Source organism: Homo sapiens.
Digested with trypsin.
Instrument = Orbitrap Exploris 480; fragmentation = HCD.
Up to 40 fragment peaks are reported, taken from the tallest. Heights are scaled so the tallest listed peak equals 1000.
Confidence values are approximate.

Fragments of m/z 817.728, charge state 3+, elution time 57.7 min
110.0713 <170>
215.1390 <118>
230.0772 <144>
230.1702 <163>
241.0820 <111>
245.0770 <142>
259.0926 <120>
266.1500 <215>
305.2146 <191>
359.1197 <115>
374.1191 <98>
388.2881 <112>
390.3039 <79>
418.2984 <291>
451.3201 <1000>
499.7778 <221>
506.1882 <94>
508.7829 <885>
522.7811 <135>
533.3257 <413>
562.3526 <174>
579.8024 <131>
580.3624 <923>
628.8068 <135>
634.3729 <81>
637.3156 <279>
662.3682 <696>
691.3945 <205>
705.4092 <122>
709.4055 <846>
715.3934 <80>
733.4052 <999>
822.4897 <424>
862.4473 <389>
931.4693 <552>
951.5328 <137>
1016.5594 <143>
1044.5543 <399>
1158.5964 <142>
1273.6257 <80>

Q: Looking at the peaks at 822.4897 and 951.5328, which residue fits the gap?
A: That is a gap of 129.0431, so it matches glutamate (E) (residue mass 129.0426).

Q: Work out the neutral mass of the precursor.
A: In daltons, 2450.162, from (m/z − 1.00728) × 3.

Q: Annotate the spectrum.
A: 451.3201 (y(1)), 580.3624 (y(2)), 709.4055 (y(3)), 822.4897 (y(4)), 951.5328 (y(5)), 418.2984 (b(1)), 533.3257 (b(2)), 662.3682 (b(3)), 733.4052 (b(4)), 862.4473 (b(5)), 562.3526 (y(2)-H2O), 691.3945 (y(3)-H2O), 715.3934 (b(4)-H2O), 931.4693 (b(6)-H3PO4), 1044.5543 (b(7)-H3PO4), 1158.5964 (b(8)-H3PO4), 1273.6257 (b(9)-H3PO4), 390.3039 (a(1)), 634.3729 (a(3)), 705.4092 (a(4)), 230.0772 (internal ND), 241.0820 (internal EE-H2O), 245.0770 (internal DE), 259.0926 (internal EE), 359.1197 (internal NDE), 374.1191 (internal DEE), 305.2146 (tag ion)

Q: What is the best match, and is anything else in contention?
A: (tmtpro)-IDEAES(ph)LNDEELEEK(tmtpro)
Probability correct: 99%
Alternatives: none

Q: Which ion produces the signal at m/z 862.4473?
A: The annotation at m/z 862.4473 is b(5), which stands for the first 5 residues (IDEAE), charge 1+.

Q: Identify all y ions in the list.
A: y1, y2, y3, y4 and y5.

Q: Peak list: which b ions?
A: b1, b2, b3, b4 and b5.